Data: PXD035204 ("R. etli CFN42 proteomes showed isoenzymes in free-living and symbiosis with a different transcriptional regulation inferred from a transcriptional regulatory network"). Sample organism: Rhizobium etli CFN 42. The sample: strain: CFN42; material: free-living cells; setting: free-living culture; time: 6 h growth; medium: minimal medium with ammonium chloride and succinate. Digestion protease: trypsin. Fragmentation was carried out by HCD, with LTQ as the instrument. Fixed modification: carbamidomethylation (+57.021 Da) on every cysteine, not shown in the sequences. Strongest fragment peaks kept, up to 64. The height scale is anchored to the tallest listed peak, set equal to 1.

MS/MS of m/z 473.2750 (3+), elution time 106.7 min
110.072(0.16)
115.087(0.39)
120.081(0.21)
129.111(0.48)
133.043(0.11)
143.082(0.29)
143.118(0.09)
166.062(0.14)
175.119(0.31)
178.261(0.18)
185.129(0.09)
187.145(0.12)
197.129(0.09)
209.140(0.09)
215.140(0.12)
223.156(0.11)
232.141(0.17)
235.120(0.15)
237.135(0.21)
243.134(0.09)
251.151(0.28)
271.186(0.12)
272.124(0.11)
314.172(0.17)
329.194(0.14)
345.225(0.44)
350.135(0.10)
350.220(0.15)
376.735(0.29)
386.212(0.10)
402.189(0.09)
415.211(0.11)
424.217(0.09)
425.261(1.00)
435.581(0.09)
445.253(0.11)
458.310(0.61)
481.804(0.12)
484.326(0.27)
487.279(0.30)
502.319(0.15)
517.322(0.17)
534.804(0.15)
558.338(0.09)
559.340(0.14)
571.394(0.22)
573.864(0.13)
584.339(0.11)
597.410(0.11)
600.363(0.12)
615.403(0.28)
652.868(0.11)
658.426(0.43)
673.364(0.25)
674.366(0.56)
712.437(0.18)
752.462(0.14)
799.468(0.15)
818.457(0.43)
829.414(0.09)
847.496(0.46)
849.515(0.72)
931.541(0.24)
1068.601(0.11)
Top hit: LHVHICSLLLGR
Match confidence: 0.99
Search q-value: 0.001 | Protein match: Exopolysaccharide polymerization protein (pssK, Q2K5A5) | Taxon: Rhizobium etli | Observed mass: 1416.803 Da | Residues whose order the peaks leave open: none
Ions assigned: 110.072 = imm(H) | 133.043 = imm(C(cam)) | 175.119 = y1+ | 223.156 = a2+ | 232.141 = y2+ | 251.151 = b2+ | 345.225 = y3+ | 350.220 = b3+ | 415.211 = b7-H2O++ | 424.217 = b7++ | 435.581 = y11+++ | 458.310 = y4+ | 487.279 = b4+ | 534.804 = y9++ | 571.394 = y5+ | 584.339 = y10++ | 600.363 = b5+ | 652.868 = y11++ | 658.426 = y6+ | 818.457 = y7+ | 829.414 = b7-H2O+ | 931.541 = y8+ | 1068.601 = y9+